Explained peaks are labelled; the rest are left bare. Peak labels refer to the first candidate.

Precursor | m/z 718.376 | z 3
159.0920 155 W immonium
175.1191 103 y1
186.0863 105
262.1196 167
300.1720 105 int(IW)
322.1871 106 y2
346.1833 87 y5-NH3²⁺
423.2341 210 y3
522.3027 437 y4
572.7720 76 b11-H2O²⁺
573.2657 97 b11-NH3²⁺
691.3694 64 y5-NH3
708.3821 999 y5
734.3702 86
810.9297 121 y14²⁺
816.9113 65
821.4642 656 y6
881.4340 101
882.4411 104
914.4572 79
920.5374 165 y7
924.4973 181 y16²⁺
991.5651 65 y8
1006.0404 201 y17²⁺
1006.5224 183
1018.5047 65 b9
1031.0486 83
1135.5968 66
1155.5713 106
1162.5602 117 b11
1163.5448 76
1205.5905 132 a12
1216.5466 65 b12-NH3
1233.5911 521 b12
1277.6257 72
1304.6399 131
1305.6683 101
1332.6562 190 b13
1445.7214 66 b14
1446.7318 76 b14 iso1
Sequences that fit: {"AAYNLVRDDGSAVIWVTFR": "secure, 99%"}
Chemical formula: C98H149N27O28
Species: Mus musculus
Stretches of unproven order: N4-L5, V6-D9, G10-S11

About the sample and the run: The specimen is from Mus musculus. Proteolysis: trypsin. Data were collected with HCD fragmentation on Orbitrap Exploris 480.